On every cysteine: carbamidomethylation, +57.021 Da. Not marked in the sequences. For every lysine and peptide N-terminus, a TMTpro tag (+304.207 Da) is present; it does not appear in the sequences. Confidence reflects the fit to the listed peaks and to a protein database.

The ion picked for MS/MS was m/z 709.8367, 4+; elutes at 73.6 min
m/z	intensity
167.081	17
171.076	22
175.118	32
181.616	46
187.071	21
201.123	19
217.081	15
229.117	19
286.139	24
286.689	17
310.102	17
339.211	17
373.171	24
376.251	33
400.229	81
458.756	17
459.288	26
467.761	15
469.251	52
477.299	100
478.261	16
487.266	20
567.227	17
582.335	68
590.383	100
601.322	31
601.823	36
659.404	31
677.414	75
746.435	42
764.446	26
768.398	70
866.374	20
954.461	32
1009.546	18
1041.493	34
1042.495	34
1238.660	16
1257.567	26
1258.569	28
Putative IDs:
1. ATLSSTSGLDLMSESGEGEIS(ph)PQR (very high)
Mods: phosphorylation on S21
Formula: C107[13C]7H192N29[15N]2O48PS
Bonds covered: 10 of 23
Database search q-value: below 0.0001
Source protein: LIM domain only protein 7 (LMO7, Q8WWI1)
Residues: 1006-1029
Measured neutral mass: 2835.318 Da
Residues the ladder does not order: T6-G8, L9-E17, G18-I20, P22-Q23
Assigned peaks: b3 (590.383); b2 (477.299); y3 (400.229); b4 (677.414); y7-H3PO4 (768.398); y5-H3PO4 (582.335); y4-H3PO4 (469.251); b5-H2O (746.435); y10-H3PO4 isotope (1042.495); y10-H3PO4 (1041.493); b1 (376.251); y1 (175.118); y9-H3PO4 (954.461); b4-H2O (659.404); y12-H3PO4 isotope (1258.569); b5 (764.446); y12-H3PO4 (1257.567); b2-H2O (459.288); SGLD internal (373.171); GLD internal (286.139); GE internal (187.071); y7 (866.374); LS internal (201.123); LD internal (229.117); b8 (1009.546); y4 (567.227); SE internal (217.081)

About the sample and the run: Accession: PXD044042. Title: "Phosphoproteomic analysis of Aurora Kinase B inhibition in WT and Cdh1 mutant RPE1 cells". The origin of the sample is Homo sapiens. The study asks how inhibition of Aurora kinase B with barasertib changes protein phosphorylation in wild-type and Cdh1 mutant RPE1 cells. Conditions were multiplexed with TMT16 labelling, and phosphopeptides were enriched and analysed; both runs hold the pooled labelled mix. The sample: strain: RPE1; material: cells; tmt mix: wild type and Cdh1 mutant, barasertib and untreated. Cleavage enzyme: trypsin. The measurements used Orbitrap Eclipse as the mass spectrometer and HCD for fragmentation.